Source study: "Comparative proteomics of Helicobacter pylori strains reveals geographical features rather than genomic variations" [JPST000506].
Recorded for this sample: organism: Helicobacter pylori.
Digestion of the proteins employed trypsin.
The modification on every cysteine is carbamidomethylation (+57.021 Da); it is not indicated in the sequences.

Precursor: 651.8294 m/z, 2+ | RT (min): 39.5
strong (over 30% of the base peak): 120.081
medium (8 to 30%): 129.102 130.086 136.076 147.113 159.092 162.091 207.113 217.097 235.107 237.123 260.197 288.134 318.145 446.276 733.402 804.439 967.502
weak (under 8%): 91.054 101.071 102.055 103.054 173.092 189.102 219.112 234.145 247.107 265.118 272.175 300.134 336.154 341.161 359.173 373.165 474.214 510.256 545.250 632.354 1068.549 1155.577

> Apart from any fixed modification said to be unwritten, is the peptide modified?
No modifications to list.

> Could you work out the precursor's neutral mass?
Subtract 1.00728 from the m/z and multiply the result by 2: 1301.644 Da.

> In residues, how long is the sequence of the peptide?
Residues: 10.

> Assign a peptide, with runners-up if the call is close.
{"FSTYATWWIK": "99%"}

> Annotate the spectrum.
120.081  immonium F
207.113  a_2
136.076  immonium Y
237.123  TY-28 internal
804.439  y_6
318.145  b_3-18
147.113  y_1
159.092  immonium W
446.276  y_3
217.097  b_2-18
733.402  y_5
235.107  b_2
130.086  y_1-17
288.134  TW internal
129.102  y_1-18
260.197  y_2
967.502  y_7
632.354  y_4
474.214  TWW internal
1068.549  y_8
265.118  TY internal
1155.577  y_9
336.154  b_3
373.165  WW internal
341.161  ATW-18 internal
359.173  ATW internal
247.107  TY-18 internal
545.250  ATWW internal
173.092  AT internal

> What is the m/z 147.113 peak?
The identity of the m/z 147.113 peak is y_1: the last residue (K), charge 1+.

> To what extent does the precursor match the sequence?
Theory gives m/z 651.8295; the error is then -0.2 ppm.

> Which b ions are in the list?
b2 and b3.

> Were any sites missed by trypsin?
None were missed.